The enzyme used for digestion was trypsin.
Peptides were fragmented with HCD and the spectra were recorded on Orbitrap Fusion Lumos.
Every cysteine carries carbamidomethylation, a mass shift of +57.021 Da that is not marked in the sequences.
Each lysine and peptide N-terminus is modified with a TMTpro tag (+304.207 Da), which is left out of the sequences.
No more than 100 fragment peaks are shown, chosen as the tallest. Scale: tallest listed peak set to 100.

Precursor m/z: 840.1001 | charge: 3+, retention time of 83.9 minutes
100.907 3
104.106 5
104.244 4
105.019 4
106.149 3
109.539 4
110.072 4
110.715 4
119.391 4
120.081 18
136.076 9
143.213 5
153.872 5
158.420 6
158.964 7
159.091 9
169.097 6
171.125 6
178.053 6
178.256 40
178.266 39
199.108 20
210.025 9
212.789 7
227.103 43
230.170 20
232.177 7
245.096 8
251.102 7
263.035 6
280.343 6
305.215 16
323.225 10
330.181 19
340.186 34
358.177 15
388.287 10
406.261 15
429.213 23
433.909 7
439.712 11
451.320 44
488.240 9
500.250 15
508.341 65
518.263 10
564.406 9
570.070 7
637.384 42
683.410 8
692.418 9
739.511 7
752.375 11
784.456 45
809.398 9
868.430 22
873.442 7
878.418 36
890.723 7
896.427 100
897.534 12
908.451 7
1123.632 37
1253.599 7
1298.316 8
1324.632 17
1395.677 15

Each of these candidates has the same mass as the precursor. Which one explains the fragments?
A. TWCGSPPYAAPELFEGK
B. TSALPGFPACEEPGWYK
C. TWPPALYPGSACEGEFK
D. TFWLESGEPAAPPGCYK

TWCGSPPYAAPELFEGK, listed as A. Ion types: b and y; matched: 13 for A, 2 for B, 3 for C and 2 for D.

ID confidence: good
Matched peaks: immonium F (120.081), immonium Y (136.076), immonium W (159.091), int. AP (169.097), int. PE-CO (199.108), int. PE (227.103), tag ion (305.215), int. PEL (340.186), int. PPY (358.177), b_1 (406.261), int. PPYA (429.213), y_1 (451.320), int. PPYAA (500.250), y_2 (508.341), y_3 (637.384), b_3 (752.375), y_4 (784.456), b_4 (809.398), a_5 (868.430), b_5-H2O (878.418), b_5 (896.427), y_5 (897.534), y_7 (1123.632), b_8 (1253.599), b_9 (1324.632), b_10 (1395.677)